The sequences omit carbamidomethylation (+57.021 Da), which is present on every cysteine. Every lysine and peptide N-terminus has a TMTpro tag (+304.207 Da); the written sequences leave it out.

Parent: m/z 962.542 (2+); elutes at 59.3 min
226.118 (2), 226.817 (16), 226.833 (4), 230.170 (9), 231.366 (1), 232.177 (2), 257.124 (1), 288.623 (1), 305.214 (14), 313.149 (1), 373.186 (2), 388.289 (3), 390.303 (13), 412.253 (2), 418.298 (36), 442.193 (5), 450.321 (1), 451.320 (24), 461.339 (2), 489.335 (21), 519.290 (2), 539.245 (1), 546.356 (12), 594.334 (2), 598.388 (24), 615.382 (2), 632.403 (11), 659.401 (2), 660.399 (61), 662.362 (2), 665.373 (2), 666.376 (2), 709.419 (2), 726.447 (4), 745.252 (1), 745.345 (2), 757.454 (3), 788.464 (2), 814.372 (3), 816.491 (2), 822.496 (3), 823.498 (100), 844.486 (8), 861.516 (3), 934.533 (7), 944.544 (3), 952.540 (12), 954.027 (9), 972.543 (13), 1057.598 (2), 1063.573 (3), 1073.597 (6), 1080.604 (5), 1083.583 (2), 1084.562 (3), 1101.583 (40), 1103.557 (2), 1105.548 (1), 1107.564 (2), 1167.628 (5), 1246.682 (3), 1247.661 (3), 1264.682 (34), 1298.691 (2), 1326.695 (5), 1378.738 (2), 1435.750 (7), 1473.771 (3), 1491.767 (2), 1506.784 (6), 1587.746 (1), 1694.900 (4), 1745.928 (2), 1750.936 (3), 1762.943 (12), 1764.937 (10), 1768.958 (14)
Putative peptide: LAGNPSQEPQFK [99%]
Elemental formula: C74[13C]14H140N18[15N]4O25
Explained intensity: 80%
Order taken from the database: none
Ion assignments:
823.50,y4+
660.40,b4+
1101.58,b8+
418.30,b1+
1264.68,y8+
598.39,y2+
451.32,y1+
489.34,b2+
305.21,intact tag
972.54,b7+
390.30,a1+
952.54,y5+
546.36,b3+
632.40,a4+
954.03,prec-NH3++
844.49,b6+
934.53,y5-H2O+
1435.75,y10+
1506.78,y11+
1073.60,a8+
442.19,int(PSQE)
1080.60,y6+
1326.70,b10+
1167.63,y7+
726.45,y3+
1063.57,y6-NH3+
944.54,a7+
1084.56,b8-NH3+
1246.68,y8-H2O+
1473.77,b11+
1247.66,y8-NH3+
757.45,b5+
226.12,int(PQ)
461.34,a2+
373.19,int(PQF)
816.49,a6+
709.42,y3-NH3+
1083.58,b8-H2O+
1378.74,y9+
539.25,int(PSQEP)
313.15,int(PSQ)

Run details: Sample from Bdellovibrio bacteriovorus HD100. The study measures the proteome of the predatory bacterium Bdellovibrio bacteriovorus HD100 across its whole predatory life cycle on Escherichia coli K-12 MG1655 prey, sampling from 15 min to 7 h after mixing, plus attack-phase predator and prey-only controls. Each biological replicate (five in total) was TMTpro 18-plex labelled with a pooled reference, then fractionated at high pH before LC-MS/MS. The sample: strain: HD100 and K-12 MG1655; material: cell pellet; genotype: wild type; medium: Ca/HEPES buffer. Proteolysis: trypsin. The instrument in this experiment was Orbitrap Fusion Lumos.